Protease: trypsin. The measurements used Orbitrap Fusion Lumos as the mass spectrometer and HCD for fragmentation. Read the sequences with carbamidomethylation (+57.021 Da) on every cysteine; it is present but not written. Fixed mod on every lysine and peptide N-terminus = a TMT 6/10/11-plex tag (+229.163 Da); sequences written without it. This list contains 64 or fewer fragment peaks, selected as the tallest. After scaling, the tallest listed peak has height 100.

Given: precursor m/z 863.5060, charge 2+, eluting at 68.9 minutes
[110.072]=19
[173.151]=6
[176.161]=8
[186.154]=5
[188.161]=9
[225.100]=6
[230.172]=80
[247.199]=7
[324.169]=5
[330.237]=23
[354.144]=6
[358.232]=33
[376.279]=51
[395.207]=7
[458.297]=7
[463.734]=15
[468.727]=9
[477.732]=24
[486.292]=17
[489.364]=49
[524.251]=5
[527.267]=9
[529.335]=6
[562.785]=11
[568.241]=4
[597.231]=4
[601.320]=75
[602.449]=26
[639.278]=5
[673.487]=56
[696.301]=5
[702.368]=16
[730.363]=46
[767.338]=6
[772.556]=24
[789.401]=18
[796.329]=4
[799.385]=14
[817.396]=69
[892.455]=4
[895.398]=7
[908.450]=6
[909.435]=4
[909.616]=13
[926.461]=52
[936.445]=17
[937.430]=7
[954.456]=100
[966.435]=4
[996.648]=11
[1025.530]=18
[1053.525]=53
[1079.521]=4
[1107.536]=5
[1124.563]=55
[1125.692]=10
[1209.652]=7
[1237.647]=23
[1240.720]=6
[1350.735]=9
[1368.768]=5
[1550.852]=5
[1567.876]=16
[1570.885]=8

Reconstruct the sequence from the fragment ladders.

From precursor m/z 863.5060 and charge 2+, the neutral mass comes to 1724.997 Da.

The y series is read from the C-terminus and starts from water plus a proton (19.018):
y1 376.279: +357.261 = K(+229.16)
y2 489.364: +113.085 = L/I
y3 602.449: +113.085 = L/I
y4 673.487: +71.038 = A
y5 772.556: +99.069 = V
y6 909.616: +137.060 = H
y7 996.648: +87.032 = S
y8 1125.692: +129.044 = E
y9 1240.720: +115.028 = D
y10 1368.768: +128.048 = Q
Delta mass, final y ion to intact peptide (MH+): 357.24 = Q with the terminal +229.16

b series, read from the N-terminus, beginning at a proton (1.007):
b1 358.232: +357.225 = Q with the terminal +229.16
b2 486.292: +128.060 = Q
b3 601.320: +115.028 = D
b4 730.363: +129.043 = E
b5 817.396: +87.033 = S
b6 954.456: +137.060 = H
b7 1053.525: +99.069 = V
b8 1124.563: +71.038 = A
b9 1237.647: +113.084 = L/I
b10 1350.735: +113.088 = L/I
Remaining mass between the last b ion and MH+ - H2O: 357.26 = K(+229.16)

The spectrum matches QQDESHVAILK, whose calculated mass is 1724.983 Da. Caveat: nothing in these steps tells L from I.

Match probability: 99%
Peak identities: y1 +K = 376.279; y2 +L = 489.364; y3 +I = 602.449; y4 +A = 673.487; y5 +V = 772.556; y6 +H = 909.616; y7 +S = 996.648; y8 +E = 1125.692; y9 +D = 1240.720; y10 +Q = 1368.768; b1 +Q = 358.232; b2 +Q = 486.292; b3 +D = 601.320; b4 +E = 730.363; b5 +S = 817.396; b6 +H = 954.456; b6 2+ = 477.732; b7 +V = 1053.525; b7 2+ = 527.267; b8 +A = 1124.563; b8 2+ = 562.785; b9 +I = 1237.647; b10 +L = 1350.735; b5-H2O = 799.385; b6-H2O = 936.445; b6-NH3 = 937.430; b6-H2O 2+ = 468.727; b8-NH3 = 1107.536; a1 = 330.237; a2 = 458.297; a4 = 702.368; a5 = 789.401; a6 = 926.461; a7 = 1025.530; a9 = 1209.652; internal-SH = 225.100; internal-SHV = 324.169; internal-ESH = 354.144; internal-SHVA = 395.207; immonium H = 110.072; tag ion = 230.172